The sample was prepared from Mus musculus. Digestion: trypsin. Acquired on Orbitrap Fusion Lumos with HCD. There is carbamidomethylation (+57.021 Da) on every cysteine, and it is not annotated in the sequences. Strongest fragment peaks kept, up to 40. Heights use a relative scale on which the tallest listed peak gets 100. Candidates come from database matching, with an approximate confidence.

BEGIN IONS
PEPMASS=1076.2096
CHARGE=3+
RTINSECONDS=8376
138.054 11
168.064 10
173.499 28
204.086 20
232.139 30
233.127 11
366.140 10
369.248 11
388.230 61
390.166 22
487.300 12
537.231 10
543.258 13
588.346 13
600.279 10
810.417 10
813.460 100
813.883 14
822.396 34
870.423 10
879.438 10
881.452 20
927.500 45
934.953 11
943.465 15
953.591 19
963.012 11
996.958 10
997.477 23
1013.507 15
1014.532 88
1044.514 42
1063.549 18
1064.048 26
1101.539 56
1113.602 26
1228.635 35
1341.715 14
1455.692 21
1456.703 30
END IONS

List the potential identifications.
KPQNLNDAYGPPSNFLEIDVSNPQTVGVGR
Reliability: 99%
Next best: nothing close

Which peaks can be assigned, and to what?
y2 = 232.14; y4 = 388.23; y5 = 487.30; y6 = 588.35; y8 = 813.46; y9 = 927.50; y10 = 1014.53; y11 = 1113.60; y12 = 1228.64; y13 = 1341.72; y20++ = 1063.55; b7 = 810.42; b8 = 881.45; b9 = 1044.51; b10 = 1101.54; b15++ = 822.40; b17++ = 943.47; b15-NH3++ = 813.88; b16-NH3++ = 870.42; b17-NH3++ = 934.95; internal PPSNF = 543.26; y20++ isotope = 1064.05

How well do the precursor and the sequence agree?
Calc. m/z 1076.2091, error +0.5 ppm.

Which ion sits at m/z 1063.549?
The peak at m/z 1063.549 comes from y20++, that is, the last 20 residues (PPSNFLEIDVSNPQTVGVGR), charge 2+.

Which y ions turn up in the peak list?
y2, y4, y5, y6, y8, y9, y10, y11, y12, y13 and y20.